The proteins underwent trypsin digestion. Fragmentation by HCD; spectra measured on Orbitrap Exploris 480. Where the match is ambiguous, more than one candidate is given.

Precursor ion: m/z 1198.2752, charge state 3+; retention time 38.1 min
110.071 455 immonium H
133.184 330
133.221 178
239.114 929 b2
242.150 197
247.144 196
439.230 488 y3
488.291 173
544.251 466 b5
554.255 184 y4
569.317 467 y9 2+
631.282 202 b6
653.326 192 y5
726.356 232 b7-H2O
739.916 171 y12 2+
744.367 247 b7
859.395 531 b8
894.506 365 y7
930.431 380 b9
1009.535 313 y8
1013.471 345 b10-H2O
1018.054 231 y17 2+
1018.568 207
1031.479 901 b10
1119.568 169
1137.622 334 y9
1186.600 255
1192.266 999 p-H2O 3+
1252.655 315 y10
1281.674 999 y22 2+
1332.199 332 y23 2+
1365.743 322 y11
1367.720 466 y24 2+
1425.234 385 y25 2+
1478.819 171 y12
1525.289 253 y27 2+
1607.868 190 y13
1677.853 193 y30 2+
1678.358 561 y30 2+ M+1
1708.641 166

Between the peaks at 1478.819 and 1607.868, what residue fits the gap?
The two peaks differ by 129.049; this matches glutamate (E), residue mass 129.043.

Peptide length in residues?
A total of 32 residues.

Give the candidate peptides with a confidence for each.
  HTSFASLDATPEVSDSINIEILDKDLKVDTYR (0.99)

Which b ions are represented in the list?
b2, b5, b6, b7, b8, b9 and b10.

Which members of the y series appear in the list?
y3, y4, y5, y7, y8, y9, y10, y11, y12, y13, y17, y22, y23, y24, y25, y27 and y30.